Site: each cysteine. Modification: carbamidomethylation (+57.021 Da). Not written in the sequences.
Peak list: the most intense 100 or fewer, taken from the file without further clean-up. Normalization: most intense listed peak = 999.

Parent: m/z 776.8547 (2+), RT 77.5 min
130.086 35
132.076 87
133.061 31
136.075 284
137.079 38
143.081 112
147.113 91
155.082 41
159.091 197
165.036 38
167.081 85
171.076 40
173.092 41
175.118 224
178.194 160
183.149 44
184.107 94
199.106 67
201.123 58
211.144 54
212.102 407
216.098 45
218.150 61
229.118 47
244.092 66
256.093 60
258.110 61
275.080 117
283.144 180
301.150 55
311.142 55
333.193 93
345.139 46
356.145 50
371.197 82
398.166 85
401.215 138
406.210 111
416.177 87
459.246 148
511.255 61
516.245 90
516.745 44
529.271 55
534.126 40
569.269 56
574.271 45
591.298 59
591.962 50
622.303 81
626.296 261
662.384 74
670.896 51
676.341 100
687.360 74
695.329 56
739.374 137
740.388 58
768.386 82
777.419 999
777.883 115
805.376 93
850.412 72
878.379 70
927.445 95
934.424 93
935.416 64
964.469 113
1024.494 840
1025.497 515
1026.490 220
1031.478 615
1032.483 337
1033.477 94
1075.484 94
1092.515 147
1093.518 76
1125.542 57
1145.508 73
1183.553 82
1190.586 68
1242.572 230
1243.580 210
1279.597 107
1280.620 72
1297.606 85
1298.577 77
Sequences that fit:
- YFPNPEEFQPER - almost certain
Theoretical neutral mass: 1551.6994 Da
Mass error: -2.9 ppm
Explained intensity: 28%
Bonds covered: 10 of 11
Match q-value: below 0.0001
Measured neutral mass: 1551.695 Da
Order taken from the database: P10-E11
Matched peaks:
immonium Y: 136.075
immonium Y M+1: 137.079
y1: 175.118
a2: 283.144
b2: 311.142
internal-PEE: 356.145
y3: 401.215
y4-H2O: 511.255
y8 2+: 516.245
y8 2+ M+1: 516.745
y4: 529.271
y5: 676.341
y11 2+: 695.329
y6: 805.376
y7: 934.424
y8: 1031.478
y8 M+1: 1032.483
y8 M+2: 1033.477
y9: 1145.508
y10: 1242.572
y10 M+1: 1243.580
Probably mixed in: AALDGTPGMIGYGMAK (2+), giving b2 143.081, y1 147.113, y2 218.150, y4 406.210, y6 626.296, y7 739.374, y9 927.445, y10 1024.494, y11 1125.542

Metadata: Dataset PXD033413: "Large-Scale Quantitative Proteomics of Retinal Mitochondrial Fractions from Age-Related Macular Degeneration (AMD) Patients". The sample material stems from Homo sapiens. The sample: material: retinal pigment epithelium, organelle-enriched fraction; clinical group: no AMD (Minnesota Grading System stage 1). Proteolysis: trypsin. Mass spectrometer: Orbitrap Fusion Lumos.